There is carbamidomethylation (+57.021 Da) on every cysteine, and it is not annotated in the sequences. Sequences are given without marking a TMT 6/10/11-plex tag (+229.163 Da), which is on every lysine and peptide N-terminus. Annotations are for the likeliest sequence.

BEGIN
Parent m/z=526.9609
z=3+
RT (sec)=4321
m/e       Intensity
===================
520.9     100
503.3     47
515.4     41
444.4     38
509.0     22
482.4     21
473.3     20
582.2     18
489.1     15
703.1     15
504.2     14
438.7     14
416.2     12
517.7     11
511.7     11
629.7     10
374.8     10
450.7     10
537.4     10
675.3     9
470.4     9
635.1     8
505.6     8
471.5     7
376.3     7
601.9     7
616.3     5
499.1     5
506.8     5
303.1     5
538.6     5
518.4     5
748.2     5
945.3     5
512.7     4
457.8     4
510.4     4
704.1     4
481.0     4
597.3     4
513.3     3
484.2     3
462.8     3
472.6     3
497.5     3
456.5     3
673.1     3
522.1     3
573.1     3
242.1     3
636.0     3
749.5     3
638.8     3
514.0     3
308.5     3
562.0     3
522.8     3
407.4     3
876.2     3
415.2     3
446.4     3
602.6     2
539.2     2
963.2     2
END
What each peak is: y2+ 303.1, y3+ 416.2, y4+ 503.3, y5+ 616.3, y9++ 537.4, b3+ 635.1, b4+ 748.2, b4++ 374.8, b5+ 876.2, b5++ 438.7, b6+ 963.2, b6++ 482.4, b8++ 582.2, b9-H2O++ 629.7, y6+ or b10++ 703.1, prec-H2O+++ 520.9, y4+ M+1 504.2, b3+ M+1 636.0
Proposed sequence: EFELQSLSLQR, 99%
Modified residues: only the fixed ones
Calculated mass: 1577.8616 Da
Precursor mass error: -0.5 ppm
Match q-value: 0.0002
Protein: Microtubule cross-linking factor 2 (Mtcl2, E1U8D0)
Protein's organism: Mus musculus

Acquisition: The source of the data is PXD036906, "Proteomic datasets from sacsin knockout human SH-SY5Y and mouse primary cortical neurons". Source species: Mus musculus. The digest was prepared with trypsin. Dissociation method: CID. Fragments were measured at unit resolution, so match them within 0.5 m/z.